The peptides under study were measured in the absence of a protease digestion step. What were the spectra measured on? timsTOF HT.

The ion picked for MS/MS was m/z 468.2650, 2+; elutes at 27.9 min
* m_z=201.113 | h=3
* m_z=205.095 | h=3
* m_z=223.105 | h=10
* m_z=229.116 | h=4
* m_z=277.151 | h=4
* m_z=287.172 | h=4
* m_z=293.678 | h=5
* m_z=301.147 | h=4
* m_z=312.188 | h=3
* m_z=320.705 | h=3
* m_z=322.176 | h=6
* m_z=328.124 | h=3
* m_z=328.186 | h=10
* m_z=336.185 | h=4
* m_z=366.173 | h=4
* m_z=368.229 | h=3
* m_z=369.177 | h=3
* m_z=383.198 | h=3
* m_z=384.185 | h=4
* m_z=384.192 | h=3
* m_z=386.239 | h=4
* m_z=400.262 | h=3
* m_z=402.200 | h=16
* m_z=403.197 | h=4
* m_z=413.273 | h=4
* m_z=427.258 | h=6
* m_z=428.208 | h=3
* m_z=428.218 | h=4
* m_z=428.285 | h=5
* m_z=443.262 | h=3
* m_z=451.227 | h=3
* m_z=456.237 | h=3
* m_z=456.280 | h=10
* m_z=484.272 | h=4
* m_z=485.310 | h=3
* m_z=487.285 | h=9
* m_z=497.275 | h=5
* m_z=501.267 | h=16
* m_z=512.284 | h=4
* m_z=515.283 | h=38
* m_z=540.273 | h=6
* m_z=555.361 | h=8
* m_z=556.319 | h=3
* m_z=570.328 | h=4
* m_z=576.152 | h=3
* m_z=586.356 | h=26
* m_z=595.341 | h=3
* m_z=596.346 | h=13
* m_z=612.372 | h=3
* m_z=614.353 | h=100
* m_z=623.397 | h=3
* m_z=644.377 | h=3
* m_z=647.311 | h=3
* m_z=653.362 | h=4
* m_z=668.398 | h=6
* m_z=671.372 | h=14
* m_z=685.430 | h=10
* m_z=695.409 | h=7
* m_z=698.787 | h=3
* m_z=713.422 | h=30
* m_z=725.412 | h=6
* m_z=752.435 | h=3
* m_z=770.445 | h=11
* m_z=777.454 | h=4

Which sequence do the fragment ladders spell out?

For precursor m/z 468.2650 and charge 2+: neutral mass 934.515 Da.

b fragments, read from the N-terminus, starting with one proton (1.007):
b ion 287.172: +286.165 = unidentified residues
b ion 402.200: +115.028 = D
b ion 515.283: +113.083 = L/I
b ion 614.353: +99.070 = V
b ion 713.422: +99.069 = V
b ion 770.445: +57.023 = G
From the last b ion to the whole peptide (MH+ - H2O): 147.07 = F

Sequence with mass gaps: [286.165 Da]DLVVGF. Leu and Ile weigh the same, so both are written L.

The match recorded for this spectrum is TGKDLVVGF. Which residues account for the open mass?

The gap of 286.165 is TGK, calculated 286.164.
Calculated mass 934.512 Da; observed 934.515 Da.

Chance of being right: 99%
Fragment ions:
287.17,b3
322.18,y3
328.19,internal DLV
384.19,b4-H2O
402.20,b4
427.26,internal DLVV
456.28,internal KDLV
497.28,b5-H2O
515.28,b5
586.36,a6
596.35,b6-H2O
614.35,b6
685.43,a7
695.41,b7-H2O
713.42,b7
752.44,b8-H2O
770.45,b8
777.45,y7